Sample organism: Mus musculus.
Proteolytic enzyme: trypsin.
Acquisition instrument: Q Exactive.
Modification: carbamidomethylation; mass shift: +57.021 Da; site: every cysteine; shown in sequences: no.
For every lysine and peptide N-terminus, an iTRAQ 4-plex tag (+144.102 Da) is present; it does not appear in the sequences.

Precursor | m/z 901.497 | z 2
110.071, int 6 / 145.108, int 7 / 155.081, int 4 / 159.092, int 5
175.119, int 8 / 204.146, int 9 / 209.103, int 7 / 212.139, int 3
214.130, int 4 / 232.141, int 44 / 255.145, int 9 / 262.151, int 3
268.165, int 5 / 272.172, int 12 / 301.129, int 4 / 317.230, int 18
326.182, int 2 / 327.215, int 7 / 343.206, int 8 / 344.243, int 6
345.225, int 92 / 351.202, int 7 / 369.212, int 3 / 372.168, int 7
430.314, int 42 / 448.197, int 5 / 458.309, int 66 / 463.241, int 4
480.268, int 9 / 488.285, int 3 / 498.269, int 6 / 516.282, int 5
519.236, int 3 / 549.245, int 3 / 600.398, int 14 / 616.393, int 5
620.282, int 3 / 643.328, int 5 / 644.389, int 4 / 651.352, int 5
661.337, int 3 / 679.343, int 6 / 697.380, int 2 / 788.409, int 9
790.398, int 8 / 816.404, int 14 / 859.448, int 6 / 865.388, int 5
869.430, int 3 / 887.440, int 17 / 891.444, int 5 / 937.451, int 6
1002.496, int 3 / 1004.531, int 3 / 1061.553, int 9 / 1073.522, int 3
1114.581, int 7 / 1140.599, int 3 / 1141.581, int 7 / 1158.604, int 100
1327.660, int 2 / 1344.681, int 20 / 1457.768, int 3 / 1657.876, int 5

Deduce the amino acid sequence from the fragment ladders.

The neutral mass calculated from the precursor m/z 901.497 and charge 2+ is 1800.979 Da.

y series, C-terminal residue first, counted from water plus a proton (19.018):
y1 175.119: +156.101 = R
y2 272.172: +97.053 = P
y3 343.206: +71.034 = A
y4 480.268: +137.062 = H
y5 643.328: +163.060 = Y
y6 790.398: +147.070 = F
y7 891.444: +101.046 = T
y8 1004.531: +113.087 = L/I
y9 1061.553: +57.022 = G
y10 1158.604: +97.051 = P
y11 1344.681: +186.077 = W
y12 1457.768: +113.087 = L/I
Last y ion to MH+: 344.22 = a gap consistent with L/I + S, or T + V, after taking off the terminal +144.10

b ions, from the N-terminus, starting at a proton (1.007):
b1 232.141: +231.134 = S with the terminal +144.10
b2 345.225: +113.084 = L/I
b3 458.309: +113.084 = L/I
b4 644.389: +186.080 = W

So the match is SLLWPGLTFYHAPR, and its mass works out to 1800.980 Da. The masses do not tell L from I, so that choice is not read from the ladders.

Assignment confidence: 99%
Assigned peaks:
ion	m/z
immonium H	110.071
whole tag	145.108
int. PG	155.081
immonium W	159.092
y1	175.119
a1	204.146
int. HA	209.103
b1	232.141
y2-NH3	255.145
int. PGL	268.165
y2	272.172
int. YH	301.129
a2	317.230
y3-NH3	326.182
b2-H2O	327.215
y3	343.206
b2	345.225
int. PGLT	369.212
int. YHA	372.168
a3	430.314
int. FYH	448.197
b3	458.309
y4-NH3	463.241
y4	480.268
int. PGLTF	516.282
int. FYHA	519.236
int. TFYH	549.245
a4	616.393
y5	643.328
b4	644.389
int. PGLTFY	679.343
y6	790.398
y7	891.444
y8	1004.531
y9	1061.553
y10-H2O	1140.599
y10-NH3	1141.581
y10	1158.604
y11-NH3	1327.660
y11	1344.681
y12	1457.768